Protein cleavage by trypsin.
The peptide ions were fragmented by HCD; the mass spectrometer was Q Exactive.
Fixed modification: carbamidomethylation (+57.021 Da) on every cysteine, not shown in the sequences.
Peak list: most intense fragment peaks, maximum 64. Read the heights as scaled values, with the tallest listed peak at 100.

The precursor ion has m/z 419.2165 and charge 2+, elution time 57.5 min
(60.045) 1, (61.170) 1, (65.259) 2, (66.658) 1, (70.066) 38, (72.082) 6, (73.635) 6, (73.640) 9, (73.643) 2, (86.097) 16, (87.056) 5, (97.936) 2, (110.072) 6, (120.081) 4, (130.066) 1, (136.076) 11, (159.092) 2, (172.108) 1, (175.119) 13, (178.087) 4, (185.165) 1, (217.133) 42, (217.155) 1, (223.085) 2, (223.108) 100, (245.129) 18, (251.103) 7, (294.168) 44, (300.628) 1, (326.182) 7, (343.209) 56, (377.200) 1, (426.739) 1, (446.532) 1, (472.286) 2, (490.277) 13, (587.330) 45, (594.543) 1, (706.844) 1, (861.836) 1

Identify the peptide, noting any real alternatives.
SYPFPAR
P(correct): 0.95
Alternative assignments: none

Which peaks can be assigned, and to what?
- a1, 60.045
- P immonium, 70.066
- F immonium, 120.081
- Y immonium, 136.076
- y1, 175.119
- int(PF-CO), 217.133
- a2, 223.108
- int(PF), 245.129
- b2, 251.103
- y5(2+), 294.168
- y3-NH3, 326.182
- y3, 343.209
- y4, 490.277
- y5, 587.330

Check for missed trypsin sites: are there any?
No missed sites.

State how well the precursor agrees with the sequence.
The computed m/z is 419.2163; the error is therefore +0.4 ppm.